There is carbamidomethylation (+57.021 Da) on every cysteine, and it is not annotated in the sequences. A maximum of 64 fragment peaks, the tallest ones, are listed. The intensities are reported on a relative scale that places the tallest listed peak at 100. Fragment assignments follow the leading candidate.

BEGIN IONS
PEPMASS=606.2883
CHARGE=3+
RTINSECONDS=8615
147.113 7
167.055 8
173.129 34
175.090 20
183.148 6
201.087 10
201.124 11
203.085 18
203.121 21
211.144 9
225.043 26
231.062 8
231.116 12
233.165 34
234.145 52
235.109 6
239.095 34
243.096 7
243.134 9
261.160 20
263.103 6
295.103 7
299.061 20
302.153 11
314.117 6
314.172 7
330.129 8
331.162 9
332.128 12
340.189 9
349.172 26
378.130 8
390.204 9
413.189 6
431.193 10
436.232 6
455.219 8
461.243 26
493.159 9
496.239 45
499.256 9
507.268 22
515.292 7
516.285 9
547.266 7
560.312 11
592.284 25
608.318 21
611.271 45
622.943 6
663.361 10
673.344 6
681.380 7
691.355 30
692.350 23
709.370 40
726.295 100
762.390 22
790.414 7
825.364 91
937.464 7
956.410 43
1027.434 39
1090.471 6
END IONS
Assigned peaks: y(1) +K = 147.113 | y(2) +S = 234.145 | y(3) +D = 349.172 | y(3)^2 = 175.090 | y(4) +F = 496.239 | y(5) +D = 611.271 | y(6) +D = 726.295 | y(7) +V = 825.364 | y(7)^2 = 413.189 | y(8) +M = 956.410 | y(9) +A = 1027.434 | b(2) +FL = 261.160 | b(3) +E = 390.204 | b(4) +A = 461.243 | b(5) +M = 592.284 | b(6) +V = 691.355 | b(7) +V = 790.414 | y(3)-H2O = 331.162 | b(6)-H2O = 673.344 | a(2) = 233.165 | internal EA = 201.087 | internal AM = 203.085 | internal MV-CO = 203.121 | internal DD = 231.062 | internal MV = 231.116 | internal DF-CO = 235.109 | internal LE = 243.134 | internal DF = 263.103 | internal AMV = 302.153 | internal EAM-H2O = 314.117 | internal LEA = 314.172 | internal VDD = 330.129 | internal EAM = 332.128 | internal DDF = 378.130 | internal DDFD = 493.159
Peptide: FLEAMVVAMVDDFDSK
Confidence: near certain, 99%
Modifications: none
Cleavages seen: 14 of 15
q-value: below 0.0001
Source protein: HD family phosphohydrolase (B9G79_03785, A0A1Z3N5L0)
Organism: Bdellovibrio bacteriovorus
Measured neutral mass: 1815.843 Da

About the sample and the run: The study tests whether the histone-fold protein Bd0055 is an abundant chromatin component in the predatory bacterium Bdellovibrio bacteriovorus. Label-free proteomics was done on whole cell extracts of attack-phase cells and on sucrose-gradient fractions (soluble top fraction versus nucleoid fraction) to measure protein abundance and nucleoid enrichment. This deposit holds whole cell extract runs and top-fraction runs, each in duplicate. Conditions of this sample: organism: Bdellovibrio bacteriovorus; material: cells; extract: whole cell extract; method: Q Exactive, HCD, 120 min gradient. enzyme=trypsin. The fragmentation method was HCD.